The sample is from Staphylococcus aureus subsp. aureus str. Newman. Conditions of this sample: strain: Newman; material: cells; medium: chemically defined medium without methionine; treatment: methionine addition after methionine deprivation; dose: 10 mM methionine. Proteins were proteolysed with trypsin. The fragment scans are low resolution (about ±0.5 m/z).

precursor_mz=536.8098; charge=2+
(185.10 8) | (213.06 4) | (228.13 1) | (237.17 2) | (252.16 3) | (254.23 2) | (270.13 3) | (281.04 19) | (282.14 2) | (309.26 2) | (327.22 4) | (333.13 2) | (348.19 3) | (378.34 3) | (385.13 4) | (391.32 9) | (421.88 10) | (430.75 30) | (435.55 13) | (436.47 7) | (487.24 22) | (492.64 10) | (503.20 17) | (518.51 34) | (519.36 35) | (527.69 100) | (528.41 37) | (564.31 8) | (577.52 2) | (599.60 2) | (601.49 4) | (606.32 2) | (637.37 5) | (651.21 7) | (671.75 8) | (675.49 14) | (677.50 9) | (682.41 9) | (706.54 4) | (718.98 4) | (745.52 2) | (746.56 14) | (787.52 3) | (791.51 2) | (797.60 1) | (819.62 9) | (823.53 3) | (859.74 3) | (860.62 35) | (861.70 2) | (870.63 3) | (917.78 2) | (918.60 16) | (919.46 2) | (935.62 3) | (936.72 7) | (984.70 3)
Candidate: VLNAFHHVK(+8)
Probability: 99%
Modified residues: a heavy SILAC label on K9 | Precursor mass error: -1.7 ppm | Matched intensity: 54% | Bond coverage: 8 of 8 | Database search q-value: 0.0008 | Protein: Uncharacterized protein (NWMN_1215, A0A0H3K8C2) | Location: 33-41 | Taxon: Staphylococcus aureus | Stretches of unproven order: none
Labelled peaks:
(185.10 8) "?" | (213.06 4) "?" | (228.13 1) "?" | (237.17 2) "?" | (252.16 3) "?" | (254.23 2) "y2" | (270.13 3) "?" | (281.04 19) "?" | (282.14 2) "?" | (309.26 2) "b3-H2O" | (327.22 4) "b3" | (333.13 2) "?" | (348.19 3) "?" | (378.34 3) "?" | (385.13 4) "?" | (391.32 9) "y3" | (421.88 10) "?" | (430.75 30) "y7++" | (435.55 13) "?" | (436.47 7) "?" | (487.24 22) "y8++" | (492.64 10) "?" | (503.20 17) "?" | (518.51 34) "?" | (519.36 35) "?" | (527.69 100) "precursor-H2O++" | (528.41 37) "y4" | (564.31 8) "?" | (577.52 2) "?" | (599.60 2) "?" | (601.49 4) "?" | (606.32 2) "?" | (637.37 5) "?" | (651.21 7) "?" | (671.75 8) "?" | (675.49 14) "y5" | (677.50 9) "?" | (682.41 9) "b6" | (706.54 4) "?" | (718.98 4) "?" | (745.52 2) "?" | (746.56 14) "y6" | (787.52 3) "?" | (791.51 2) "a7" | (797.60 1) "?" | (819.62 9) "b7" | (823.53 3) "?" | (859.74 3) "?" | (860.62 35) "y7" | (861.70 2) "y7 isotope" | (870.63 3) "?" | (917.78 2) "?" | (918.60 16) "b8" | (919.46 2) "b8 isotope" | (935.62 3) "?" | (936.72 7) "?" | (984.70 3) "?"